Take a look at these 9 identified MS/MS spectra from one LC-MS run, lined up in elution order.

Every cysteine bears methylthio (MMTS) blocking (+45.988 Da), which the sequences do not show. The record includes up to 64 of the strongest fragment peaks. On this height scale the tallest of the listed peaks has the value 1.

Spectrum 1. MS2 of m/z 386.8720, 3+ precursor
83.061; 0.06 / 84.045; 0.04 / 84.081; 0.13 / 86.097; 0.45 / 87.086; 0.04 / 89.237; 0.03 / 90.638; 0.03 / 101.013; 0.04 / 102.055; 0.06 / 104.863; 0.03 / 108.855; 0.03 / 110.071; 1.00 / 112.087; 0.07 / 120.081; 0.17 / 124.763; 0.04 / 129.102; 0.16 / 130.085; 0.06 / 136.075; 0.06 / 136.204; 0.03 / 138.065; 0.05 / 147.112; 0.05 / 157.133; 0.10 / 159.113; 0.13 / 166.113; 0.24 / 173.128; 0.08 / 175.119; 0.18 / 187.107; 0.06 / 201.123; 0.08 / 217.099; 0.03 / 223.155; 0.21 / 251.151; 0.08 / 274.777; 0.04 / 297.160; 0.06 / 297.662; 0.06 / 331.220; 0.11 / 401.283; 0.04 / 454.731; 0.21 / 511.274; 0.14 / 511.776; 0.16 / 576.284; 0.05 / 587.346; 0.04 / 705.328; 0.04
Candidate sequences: {"HLSVEFDRR": "very strong"}
Bonds covered: 5 of 8 | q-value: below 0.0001 | Protein: Apyrase-like (LOC103522838, A0A1S3DS04) | Location: 45-53
Fragment ions:
Imm-H: 110.07
Imm-L/I: 86.10
y2++: 166.11
a2: 223.16
y7++: 454.73
y1: 175.12
Imm-F: 120.08
y8++ isotope: 511.78
y8++: 511.27
internal SV-CO: 159.11
y2: 331.22
b2: 251.15
internal LS: 201.12
internal LS-CO: 173.13
Imm-R-NH3: 112.09
internal SV: 187.11
y4++: 297.16
Imm-E: 102.06
y4-NH3: 576.28
Imm-E-H2O: 84.05
y5-NH3: 705.33

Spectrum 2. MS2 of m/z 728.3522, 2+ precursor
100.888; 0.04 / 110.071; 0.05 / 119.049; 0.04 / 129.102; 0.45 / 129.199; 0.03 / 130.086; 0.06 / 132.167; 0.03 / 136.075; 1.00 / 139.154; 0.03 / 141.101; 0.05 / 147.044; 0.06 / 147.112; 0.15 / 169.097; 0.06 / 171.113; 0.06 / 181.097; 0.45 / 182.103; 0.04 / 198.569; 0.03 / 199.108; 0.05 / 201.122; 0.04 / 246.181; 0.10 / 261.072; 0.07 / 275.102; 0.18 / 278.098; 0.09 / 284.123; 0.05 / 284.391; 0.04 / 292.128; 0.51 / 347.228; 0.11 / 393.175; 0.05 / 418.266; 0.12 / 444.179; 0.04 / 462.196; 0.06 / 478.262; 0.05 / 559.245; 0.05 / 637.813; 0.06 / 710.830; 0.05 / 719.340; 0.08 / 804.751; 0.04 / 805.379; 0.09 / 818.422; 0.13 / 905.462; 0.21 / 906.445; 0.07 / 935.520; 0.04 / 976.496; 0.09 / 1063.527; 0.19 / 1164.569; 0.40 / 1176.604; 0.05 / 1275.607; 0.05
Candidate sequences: {"YQTSASGDEVASLK": "very strong"}
Bonds covered: 8 of 13 | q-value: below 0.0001
Fragment ions:
Imm-Y: 136.08
b2: 292.13
y1-H2O: 129.10
y12: 1164.57
y9: 905.46
y11: 1063.53
b2-NH3: 275.10
y1: 147.11
y8: 818.42
y4: 418.27
y3: 347.23
y10: 976.50
precursor-H2O++: 719.34
b4-H2O: 462.20
internal VA: 171.11
y13-H2O++: 637.81
y1-NH3: 130.09
y13-NH3: 1275.61
b3: 393.18
internal SL: 201.12

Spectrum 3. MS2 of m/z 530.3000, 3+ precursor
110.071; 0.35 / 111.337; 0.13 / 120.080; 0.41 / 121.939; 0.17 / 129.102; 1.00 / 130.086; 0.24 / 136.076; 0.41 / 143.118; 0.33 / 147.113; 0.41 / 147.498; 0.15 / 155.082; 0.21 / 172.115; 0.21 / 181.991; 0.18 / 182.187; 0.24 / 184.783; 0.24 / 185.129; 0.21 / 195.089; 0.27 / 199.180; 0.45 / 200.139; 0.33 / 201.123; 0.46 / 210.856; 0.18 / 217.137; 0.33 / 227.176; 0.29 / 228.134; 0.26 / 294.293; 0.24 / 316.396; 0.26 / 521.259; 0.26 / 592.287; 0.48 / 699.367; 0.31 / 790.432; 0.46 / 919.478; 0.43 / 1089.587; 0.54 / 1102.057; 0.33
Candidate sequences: {"ILSSVGIESDAEKLK": "strong"}
Bonds covered: 5 of 14 | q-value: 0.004 | Protein: Large ribosomal subunit protein P2 (LOC103516225, Q0PXX2) | Location: 26-40
Fragment ions:
y1-H2O: 129.10
y10: 1089.59
y7: 790.43
a2: 199.18
y8: 919.48
y1: 147.11
b2: 227.18
y1-NH3: 130.09

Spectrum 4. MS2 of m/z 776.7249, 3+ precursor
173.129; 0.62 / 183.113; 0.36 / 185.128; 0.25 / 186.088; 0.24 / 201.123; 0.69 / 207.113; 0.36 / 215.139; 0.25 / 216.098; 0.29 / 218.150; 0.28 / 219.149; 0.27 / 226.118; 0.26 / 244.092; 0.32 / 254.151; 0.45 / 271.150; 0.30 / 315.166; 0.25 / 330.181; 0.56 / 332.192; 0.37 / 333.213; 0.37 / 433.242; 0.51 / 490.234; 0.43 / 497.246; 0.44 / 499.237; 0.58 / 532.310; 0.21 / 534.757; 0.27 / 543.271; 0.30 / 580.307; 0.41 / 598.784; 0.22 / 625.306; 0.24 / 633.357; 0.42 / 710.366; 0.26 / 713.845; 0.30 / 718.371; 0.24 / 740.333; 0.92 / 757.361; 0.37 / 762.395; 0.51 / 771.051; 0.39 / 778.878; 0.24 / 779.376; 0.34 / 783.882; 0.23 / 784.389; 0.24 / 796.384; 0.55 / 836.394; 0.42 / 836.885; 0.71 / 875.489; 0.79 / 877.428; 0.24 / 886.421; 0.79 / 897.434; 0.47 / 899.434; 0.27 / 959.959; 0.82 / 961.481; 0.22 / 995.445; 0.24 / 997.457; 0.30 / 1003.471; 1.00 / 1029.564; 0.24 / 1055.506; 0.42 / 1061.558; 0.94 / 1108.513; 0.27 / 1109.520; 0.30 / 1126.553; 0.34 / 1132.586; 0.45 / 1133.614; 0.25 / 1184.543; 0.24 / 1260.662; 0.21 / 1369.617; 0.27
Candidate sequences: {"RNPEQDKEAQAWIETVTGQK": "very strong"}
Bonds covered: 14 of 19 | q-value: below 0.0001 | Protein: Transgelin (LOC103518515, A0A1S3DH29) | Location: 15-34
Fragment ions:
y9: 1061.56
b6: 740.33
y8: 875.49
b8++: 499.24
y7: 762.40
y4: 433.24
y10: 1132.59
b4: 497.25
b8-H2O++: 490.23
y6: 633.36
precursor-NH3+++: 771.05
y3: 332.19
b8: 997.46
b2: 271.15
b9++: 534.76
y3-NH3: 315.17
b13++ isotope: 784.39
b5: 625.31
b13++: 783.88
b10++: 598.78
y5: 532.31
y11: 1260.66

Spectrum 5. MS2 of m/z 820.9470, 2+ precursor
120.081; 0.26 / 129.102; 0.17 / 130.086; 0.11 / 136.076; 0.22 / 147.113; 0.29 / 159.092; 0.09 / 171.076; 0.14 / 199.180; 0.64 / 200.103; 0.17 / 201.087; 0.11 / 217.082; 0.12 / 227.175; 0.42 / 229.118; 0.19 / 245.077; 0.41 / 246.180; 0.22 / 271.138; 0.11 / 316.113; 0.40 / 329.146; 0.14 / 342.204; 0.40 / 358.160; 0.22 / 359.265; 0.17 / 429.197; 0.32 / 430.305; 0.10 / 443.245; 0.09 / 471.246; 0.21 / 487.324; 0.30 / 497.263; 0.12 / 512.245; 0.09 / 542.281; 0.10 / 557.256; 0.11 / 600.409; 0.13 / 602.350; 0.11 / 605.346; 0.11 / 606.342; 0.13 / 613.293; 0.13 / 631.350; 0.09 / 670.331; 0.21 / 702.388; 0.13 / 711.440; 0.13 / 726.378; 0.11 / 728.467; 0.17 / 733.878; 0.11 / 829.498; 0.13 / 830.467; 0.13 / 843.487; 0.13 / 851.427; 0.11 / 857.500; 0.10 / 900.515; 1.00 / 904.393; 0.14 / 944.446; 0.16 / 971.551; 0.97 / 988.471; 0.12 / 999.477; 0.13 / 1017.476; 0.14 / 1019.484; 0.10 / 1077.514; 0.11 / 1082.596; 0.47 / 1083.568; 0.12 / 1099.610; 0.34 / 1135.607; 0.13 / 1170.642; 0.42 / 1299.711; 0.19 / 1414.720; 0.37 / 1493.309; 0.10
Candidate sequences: {"ILDEAQAGDQLGALVK": "very strong"}
Bonds covered: 14 of 15 | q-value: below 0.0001 | Protein: Elongation factor Tu, mitochondrial-like (LOC108252490, A0A3Q0IUS7) | Location: 21-36
Fragment ions:
y9: 900.52
y10: 971.55
a2: 199.18
y11-NH3: 1082.60
b2: 227.18
y12: 1170.64
internal DE: 245.08
internal DEA: 316.11
b3: 342.20
y14: 1414.72
y11: 1099.61
internal LDEA: 429.20
y5: 487.32
y1: 147.11
internal LDE: 358.16
y2: 246.18
b6: 670.33
b4: 471.25
internal LD: 229.12
y1-H2O: 129.10
y3: 359.27
y7: 728.47
internal AQ: 200.10
internal EAQ: 329.15
y6: 600.41
y8: 843.49
y7-NH3: 711.44
internal DE-CO: 217.08
internal AQA: 271.14
internal EA: 201.09
y1-NH3: 130.09
b5: 542.28
y4: 430.31

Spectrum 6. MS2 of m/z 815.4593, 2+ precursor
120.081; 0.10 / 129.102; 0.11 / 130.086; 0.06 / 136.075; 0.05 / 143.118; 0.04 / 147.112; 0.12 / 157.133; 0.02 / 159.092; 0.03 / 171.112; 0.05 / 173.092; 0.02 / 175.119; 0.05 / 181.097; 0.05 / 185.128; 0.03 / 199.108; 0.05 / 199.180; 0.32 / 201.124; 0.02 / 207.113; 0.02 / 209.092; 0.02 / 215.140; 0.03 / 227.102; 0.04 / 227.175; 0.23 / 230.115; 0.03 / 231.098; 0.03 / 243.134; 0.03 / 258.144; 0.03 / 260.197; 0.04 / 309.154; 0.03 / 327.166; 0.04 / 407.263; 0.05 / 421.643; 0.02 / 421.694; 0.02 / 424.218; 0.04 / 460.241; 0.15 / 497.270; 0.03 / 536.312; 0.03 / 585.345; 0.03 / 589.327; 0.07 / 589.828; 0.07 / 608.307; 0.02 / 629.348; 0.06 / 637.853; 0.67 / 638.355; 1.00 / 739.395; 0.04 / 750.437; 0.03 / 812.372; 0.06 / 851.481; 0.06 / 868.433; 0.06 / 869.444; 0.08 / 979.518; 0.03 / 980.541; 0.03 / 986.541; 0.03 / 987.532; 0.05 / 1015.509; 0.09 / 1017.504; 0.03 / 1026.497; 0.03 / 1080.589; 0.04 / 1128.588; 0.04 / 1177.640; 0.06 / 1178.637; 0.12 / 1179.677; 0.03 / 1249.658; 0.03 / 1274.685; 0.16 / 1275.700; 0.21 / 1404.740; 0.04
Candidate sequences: {"LLEPPTQTTLEFIK": "very strong"}
Bonds covered: 10 of 13 | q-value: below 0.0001 | Protein: Transforming growth factor-beta-induced protein ig-h3-like (LOC103508562, A0A3Q0IWB0) | Location: 642-655
Fragment ions:
y11++ isotope: 638.36
y11++: 637.85
a2: 199.18
b2: 227.18
y11 isotope: 1275.70
y11: 1274.69
y1: 147.11
y1-H2O: 129.10
Imm-F: 120.08
y10++ isotope: 589.83
y10++: 589.33
y7: 851.48
y1-NH3: 130.09
y10: 1177.64
y11-NH3++: 629.35
y3: 407.26
y9: 1080.59
y2: 260.20
internal PTQ: 327.17
internal PPTQ: 424.22
y6: 750.44
internal PTQ-H2O: 309.15
y4: 536.31

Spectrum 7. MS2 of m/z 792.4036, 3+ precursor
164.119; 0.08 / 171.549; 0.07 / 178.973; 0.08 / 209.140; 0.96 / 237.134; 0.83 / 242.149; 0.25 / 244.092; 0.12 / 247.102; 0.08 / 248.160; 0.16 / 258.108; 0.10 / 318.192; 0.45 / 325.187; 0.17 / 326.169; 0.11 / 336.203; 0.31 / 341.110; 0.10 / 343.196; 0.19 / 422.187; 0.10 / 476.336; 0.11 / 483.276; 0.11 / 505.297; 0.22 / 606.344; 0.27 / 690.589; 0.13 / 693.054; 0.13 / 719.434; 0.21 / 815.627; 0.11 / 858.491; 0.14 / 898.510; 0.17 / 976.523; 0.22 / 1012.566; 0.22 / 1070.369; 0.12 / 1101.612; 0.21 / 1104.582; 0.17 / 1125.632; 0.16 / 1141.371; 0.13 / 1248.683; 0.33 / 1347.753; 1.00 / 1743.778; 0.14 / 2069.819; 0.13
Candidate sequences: {"IQTIENDLDQTQEQLTSVATK": "strong"}
Bonds covered: 8 of 20 | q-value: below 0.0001 | Protein: Tropomyosin isoform X4 (LOC103506877, A0A3Q0IN50) | Location: 50-70
Fragment ions:
y6: 606.34
b2: 242.15
y9: 976.52
y5: 505.30
y7: 719.43
b3: 343.20
y10: 1104.58
b3-H2O: 325.19
y2: 248.16
b3-NH3: 326.17
Another precursor seems to contribute: HVVFGSVVEGLDVVK, 2+, precursor 792.44. Ions: b2 237.13, b3 336.20, y8 858.49, y11 1101.61, y12 1248.68, y13 1347.75

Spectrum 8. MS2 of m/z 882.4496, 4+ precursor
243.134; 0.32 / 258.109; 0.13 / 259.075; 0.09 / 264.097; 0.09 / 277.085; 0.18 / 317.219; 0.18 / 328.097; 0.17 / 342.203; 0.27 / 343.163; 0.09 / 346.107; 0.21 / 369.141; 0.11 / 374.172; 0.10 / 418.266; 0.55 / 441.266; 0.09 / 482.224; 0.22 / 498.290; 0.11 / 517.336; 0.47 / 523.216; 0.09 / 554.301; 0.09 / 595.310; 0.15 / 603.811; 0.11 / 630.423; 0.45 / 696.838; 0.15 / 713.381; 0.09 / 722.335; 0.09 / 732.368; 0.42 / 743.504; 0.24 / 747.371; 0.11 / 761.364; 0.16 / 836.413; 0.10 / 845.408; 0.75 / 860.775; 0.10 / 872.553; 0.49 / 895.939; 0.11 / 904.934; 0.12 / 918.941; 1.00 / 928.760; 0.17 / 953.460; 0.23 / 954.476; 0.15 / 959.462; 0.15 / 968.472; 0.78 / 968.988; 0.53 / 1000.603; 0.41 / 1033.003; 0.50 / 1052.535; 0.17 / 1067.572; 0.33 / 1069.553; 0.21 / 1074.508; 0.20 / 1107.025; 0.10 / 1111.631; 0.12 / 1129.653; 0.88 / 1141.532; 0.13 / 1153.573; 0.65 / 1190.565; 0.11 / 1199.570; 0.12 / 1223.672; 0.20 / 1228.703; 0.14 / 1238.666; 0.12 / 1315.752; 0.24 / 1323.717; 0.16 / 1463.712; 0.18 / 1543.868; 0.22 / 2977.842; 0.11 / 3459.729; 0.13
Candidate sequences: {"GPIDTDKSAAIHADAPEFVEM(ox)SVEQEILVTGIK": "very strong"}
Bonds covered: 18 of 32 | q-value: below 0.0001 | Protein: H(+)-transporting two-sector ATPase (LOC103506594, A0A1S3CWJ4) | Location: 149-181
Fragment ions:
b18++: 918.94
y10: 1129.65
b19++: 968.47
b17++: 845.41
y4: 418.27
b20++: 1033.00
y8: 872.55
y5: 517.34
y6: 630.42
b15++: 732.37
y9: 1000.60
internal EI: 243.13
y7: 743.50
y12: 1315.75
b11: 1069.55
internal EM(ox): 277.09
b15: 1463.71
y3: 317.22
b26+++: 928.76
b11-NH3: 1052.54
b19-H2O++: 959.46
b14++: 696.84
y11: 1228.70
internal EQ: 258.11
b22-NH3++: 1141.53
y10-H2O: 1111.63
b23++: 1199.57
b12++: 603.81
b23-H2O++: 1190.57
internal PEF: 374.17
b17-H2O++: 836.41
internal EM(ox)-H2O: 259.08

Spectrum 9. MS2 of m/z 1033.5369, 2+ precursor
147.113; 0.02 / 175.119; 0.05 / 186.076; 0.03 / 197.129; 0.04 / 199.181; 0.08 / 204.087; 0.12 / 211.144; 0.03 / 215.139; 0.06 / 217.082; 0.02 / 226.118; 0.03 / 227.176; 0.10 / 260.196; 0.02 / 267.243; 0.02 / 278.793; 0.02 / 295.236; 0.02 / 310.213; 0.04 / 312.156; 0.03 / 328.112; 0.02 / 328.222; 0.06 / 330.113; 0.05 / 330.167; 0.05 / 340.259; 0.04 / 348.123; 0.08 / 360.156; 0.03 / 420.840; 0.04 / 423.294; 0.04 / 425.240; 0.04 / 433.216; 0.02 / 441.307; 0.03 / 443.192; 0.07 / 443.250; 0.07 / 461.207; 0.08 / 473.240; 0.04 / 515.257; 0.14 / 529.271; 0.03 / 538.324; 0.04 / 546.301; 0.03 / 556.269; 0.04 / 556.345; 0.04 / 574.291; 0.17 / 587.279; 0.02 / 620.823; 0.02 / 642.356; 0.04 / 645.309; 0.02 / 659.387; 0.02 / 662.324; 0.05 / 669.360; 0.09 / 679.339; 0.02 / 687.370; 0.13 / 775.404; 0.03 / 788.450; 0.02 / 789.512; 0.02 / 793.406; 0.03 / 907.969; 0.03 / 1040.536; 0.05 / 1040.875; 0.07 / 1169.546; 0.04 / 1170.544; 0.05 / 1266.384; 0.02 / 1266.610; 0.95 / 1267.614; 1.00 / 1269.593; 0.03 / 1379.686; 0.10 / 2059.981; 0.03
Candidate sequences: {"LIMDTLIPGSSYLFPNER": "very strong"}
Bonds covered: 10 of 17 | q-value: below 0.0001 | Protein: Uncharacterized protein LOC103515247 (LOC103515247, A0A3Q0J5N6) | Location: 113-130
Fragment ions:
y11 isotope: 1267.61
y11: 1266.61
b5: 574.29
y4: 515.26
b6: 687.37
y12: 1379.69
b2: 227.18
b6-H2O: 669.36
internal MDT: 348.12
a2: 199.18
internal IMDT: 461.21
internal DTLI: 443.25
internal TL: 215.14
internal TLI: 328.22
y1: 175.12
internal MDT-H2O: 330.11
internal DTL: 330.17
y10 isotope: 1170.54
y5: 662.32
internal TLI-H2O: 310.21
b4: 473.24
b5-H2O: 556.27
y10: 1169.55
internal TL-H2O: 197.13
internal IP: 211.14
internal IMD: 360.16
internal DTL-H2O: 312.16
y6: 775.40
y5-NH3: 645.31
internal DT: 217.08

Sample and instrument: Source species: Diaphorina citri. The study compares protein profiles of blue and non-blue (gray and yellow) color morphs of the Asian citrus psyllid, which differ in flight capacity and in how efficiently they transmit the Huanglongbing-associated bacterium. It also asks how infection with that bacterium changes the abundance of immunity-related proteins in each morph. Whole psyllids cryoground, TCA/acetone precipitation, urea/TEAB resuspension, DTT reduction, MMTS alkylation, trypsin digestion, MCX SPE cleanup; LC-MS/MS on a Q Exactive. The peptides come from proteins digested with trypsin. Source instrument: Q Exactive.